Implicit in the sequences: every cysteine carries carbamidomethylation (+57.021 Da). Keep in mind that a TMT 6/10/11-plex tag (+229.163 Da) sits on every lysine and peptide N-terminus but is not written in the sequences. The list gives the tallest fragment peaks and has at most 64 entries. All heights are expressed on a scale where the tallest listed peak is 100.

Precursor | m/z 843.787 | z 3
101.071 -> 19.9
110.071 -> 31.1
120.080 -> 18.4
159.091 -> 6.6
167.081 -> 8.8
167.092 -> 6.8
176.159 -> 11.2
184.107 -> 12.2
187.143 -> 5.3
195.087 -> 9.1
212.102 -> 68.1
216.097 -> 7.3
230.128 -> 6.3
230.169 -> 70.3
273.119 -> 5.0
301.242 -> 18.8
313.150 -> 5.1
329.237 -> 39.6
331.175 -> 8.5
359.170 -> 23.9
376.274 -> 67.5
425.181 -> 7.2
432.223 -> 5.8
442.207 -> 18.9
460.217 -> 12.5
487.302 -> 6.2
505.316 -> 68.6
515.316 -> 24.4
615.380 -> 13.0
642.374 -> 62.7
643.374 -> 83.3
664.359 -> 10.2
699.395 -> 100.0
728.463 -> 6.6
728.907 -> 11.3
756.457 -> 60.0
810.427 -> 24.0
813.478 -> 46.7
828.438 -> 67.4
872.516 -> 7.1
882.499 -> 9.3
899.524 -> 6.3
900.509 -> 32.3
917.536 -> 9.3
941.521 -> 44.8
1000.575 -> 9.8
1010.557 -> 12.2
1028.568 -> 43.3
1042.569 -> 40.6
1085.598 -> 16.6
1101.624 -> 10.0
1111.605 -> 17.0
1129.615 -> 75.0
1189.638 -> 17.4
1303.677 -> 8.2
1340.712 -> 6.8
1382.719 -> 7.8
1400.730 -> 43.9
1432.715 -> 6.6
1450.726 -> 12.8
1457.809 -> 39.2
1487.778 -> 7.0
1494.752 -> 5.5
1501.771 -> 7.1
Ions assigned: y4 at 699.40, b3 at 643.37, b8 at 1129.62, tag ion at 230.17, y2 at 505.32, internal PN at 212.10, y1 at 376.27, y5 at 828.44, y3 at 642.37, b4 at 756.46, b5 at 813.48, y6 at 941.52, y10 at 1400.73, b7 at 1028.57, y7 at 1042.57, b1 at 329.24, b6 at 900.51, imm H at 110.07, b2 at 515.32, y5-H2O at 810.43, internal PNF at 359.17, imm Q at 101.07, a1 at 301.24, imm F at 120.08, y8 at 1189.64, b8-H2O at 1111.61, a3 at 615.38, internal TPNF at 460.22, internal PN-CO at 184.11, b7-H2O at 1010.56, a8 at 1101.62, a7 at 1000.58, b6-H2O at 882.50, internal GH at 195.09, y9 at 1303.68, y10-H2O at 1382.72, internal SQ at 216.10, a6 at 872.52, y11 at 1501.77, b11 at 1487.78, internal GH-CO at 167.09, b10 at 1340.71, a4 at 728.46, imm W at 159.09, y2-H2O at 487.30, internal TPN at 313.15, internal GSQ at 273.12
Putative IDs: {"VWQLGSQTPNFTLEGHEK": "99%"}
Modifications: only the fixed ones
Chemical formula: C109[13C]8H179N27[15N]2O33
Monoisotopic mass: 2528.3429 Da
Explained intensity: 88%
Backbone bonds with an ion: 17 of 17
Source protein: Coatomer subunit beta' (NEMVEDRAFT_v1g239070, A7RL77)
Protein positions: 169-186
Protein's organism: Nematostella vectensis
Precursor neutral mass: 2528.339 Da
Residues whose order the peaks leave open: none

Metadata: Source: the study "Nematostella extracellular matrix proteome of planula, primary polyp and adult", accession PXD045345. Organism: Nematostella vectensis. Sample details: material: decellularized mesoglea (extracellular matrix). Proteins were subjected to digestion with trypsin. Mass spectrometer used: Q Exactive.